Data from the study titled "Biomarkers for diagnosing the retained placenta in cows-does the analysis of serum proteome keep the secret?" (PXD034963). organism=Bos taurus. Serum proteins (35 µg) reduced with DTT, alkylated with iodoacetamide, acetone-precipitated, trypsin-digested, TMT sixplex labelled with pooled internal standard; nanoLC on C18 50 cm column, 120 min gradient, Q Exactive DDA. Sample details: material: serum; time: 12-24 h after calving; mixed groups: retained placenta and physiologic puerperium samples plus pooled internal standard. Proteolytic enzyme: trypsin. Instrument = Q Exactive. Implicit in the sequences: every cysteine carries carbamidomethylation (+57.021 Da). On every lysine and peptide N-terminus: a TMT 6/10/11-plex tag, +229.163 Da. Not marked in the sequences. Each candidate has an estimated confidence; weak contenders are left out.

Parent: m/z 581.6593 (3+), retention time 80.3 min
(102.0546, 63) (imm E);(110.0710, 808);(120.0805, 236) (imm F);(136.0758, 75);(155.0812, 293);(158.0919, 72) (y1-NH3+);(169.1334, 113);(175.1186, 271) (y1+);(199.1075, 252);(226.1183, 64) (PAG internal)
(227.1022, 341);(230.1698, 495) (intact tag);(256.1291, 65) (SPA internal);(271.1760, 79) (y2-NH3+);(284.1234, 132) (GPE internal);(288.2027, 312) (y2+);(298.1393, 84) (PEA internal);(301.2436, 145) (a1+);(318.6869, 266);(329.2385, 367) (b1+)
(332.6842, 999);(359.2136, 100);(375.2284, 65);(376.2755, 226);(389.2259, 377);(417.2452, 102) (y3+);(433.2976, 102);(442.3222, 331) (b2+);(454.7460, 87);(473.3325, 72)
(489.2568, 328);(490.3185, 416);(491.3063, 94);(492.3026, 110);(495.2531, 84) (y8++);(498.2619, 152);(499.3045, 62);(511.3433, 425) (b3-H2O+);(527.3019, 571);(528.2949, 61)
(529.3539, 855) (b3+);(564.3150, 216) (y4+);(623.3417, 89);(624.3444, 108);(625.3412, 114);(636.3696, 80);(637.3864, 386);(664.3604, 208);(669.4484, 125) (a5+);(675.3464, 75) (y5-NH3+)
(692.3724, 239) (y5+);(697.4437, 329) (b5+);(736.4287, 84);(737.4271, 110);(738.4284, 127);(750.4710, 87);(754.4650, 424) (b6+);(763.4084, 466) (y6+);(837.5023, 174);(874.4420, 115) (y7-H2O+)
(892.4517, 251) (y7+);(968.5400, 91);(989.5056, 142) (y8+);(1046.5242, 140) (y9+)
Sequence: VLSPAGPEAQFELR - 99%
Matched intensity: 47%; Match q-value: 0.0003; Protein: Alpha-1B-glycoprotein (A1BG, Q2KJF1); Location: 357-370; Measured neutral mass: 1741.956 Da; Order taken from the database: P4-A5